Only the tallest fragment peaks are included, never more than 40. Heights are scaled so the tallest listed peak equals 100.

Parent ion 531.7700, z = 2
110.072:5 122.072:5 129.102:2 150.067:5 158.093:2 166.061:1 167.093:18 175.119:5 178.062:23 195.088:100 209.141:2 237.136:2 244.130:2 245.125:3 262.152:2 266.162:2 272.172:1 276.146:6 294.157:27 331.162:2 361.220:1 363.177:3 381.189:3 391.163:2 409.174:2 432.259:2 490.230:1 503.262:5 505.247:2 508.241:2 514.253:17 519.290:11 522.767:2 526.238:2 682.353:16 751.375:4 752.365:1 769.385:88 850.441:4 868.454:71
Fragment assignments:
175.119	y(1) +R
262.152	y(2) +S
361.220	y(3) +V
432.259	y(4) +A
519.290	y(5) +S
682.353	y(6) +Y
769.385	y(7) +S
868.454	y(8) +V
503.262	y(9)^2+ +H
195.088	b(2) +GH
294.157	b(3) +V
381.189	b(4) +S
158.093	y(1)-17
245.125	y(2)-17
751.375	y(7)-18
752.365	y(7)-17
850.441	y(8)-18
276.146	b(3)-18
363.177	b(4)-18
526.238	b(5)-18
167.093	a(2)
266.162	a(3)
522.767	p-18^2+
209.141	internal HV-28
237.136	internal HV
409.174	internal SYSA
110.072	imm(H)
What it could be:
* GHVSYSAVSR (99%)
PTMs: none
Mass error: +0.0 ppm
Source protein: Poliovirus receptor (PVR, P15151)
Residues whose order the peaks leave open: none

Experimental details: Source species: Homo sapiens. Frag. method: HCD.